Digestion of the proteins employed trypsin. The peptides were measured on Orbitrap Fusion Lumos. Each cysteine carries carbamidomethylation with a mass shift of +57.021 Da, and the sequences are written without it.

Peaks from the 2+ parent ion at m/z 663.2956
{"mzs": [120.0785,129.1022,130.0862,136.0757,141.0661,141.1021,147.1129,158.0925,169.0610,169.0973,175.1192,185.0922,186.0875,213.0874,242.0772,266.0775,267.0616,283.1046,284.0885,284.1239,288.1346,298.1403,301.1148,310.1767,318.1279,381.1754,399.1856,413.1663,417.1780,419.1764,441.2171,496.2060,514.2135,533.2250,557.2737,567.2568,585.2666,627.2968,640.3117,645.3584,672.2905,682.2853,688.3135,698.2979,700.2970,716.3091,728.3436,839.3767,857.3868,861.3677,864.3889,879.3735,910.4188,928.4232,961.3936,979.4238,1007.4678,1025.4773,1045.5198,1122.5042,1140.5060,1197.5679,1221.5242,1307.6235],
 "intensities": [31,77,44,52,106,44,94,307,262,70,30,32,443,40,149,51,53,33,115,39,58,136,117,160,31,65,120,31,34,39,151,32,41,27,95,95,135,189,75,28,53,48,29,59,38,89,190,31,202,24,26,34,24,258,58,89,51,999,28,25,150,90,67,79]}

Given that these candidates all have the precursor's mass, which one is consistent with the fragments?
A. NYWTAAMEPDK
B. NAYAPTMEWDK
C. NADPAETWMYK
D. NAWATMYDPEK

Option C. Matching the b and y ions to the spectrum gives 2 for A, 3 for B, 11 for C and 3 for D.

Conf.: 99%
Explained peaks: y1-H2O at 129.1022, y1-NH3 at 130.0862, Y immonium at 136.0757, internal-PA-CO at 141.1021, y1 at 147.1129, a2 at 158.0925, b2-NH3 at 169.0610, internal-PA at 169.0973, internal-DP-CO at 185.0922, b2 at 186.0875, internal-DP at 213.0874, b3-H2O at 283.1046, b3-NH3 at 284.0885, internal-ADP at 284.1239, internal-TW at 288.1346, internal-PAE at 298.1403, b3 at 301.1148, y2 at 310.1767, internal-WM at 318.1279, internal-PAET at 399.1856, internal-DPAE at 413.1663, internal-ETW at 417.1780, internal-TWM at 419.1764, y3 at 441.2171, internal-PAETW at 585.2666, y4 at 627.2968, internal-PAETWM at 716.3091, y5 at 728.3436, y6-H2O at 839.3767, y6 at 857.3868, y7-H2O at 910.4188, y7 at 928.4232, y8-H2O at 1007.4678, y8 at 1025.4773, y9-H2O at 1122.5042, y9 at 1140.5060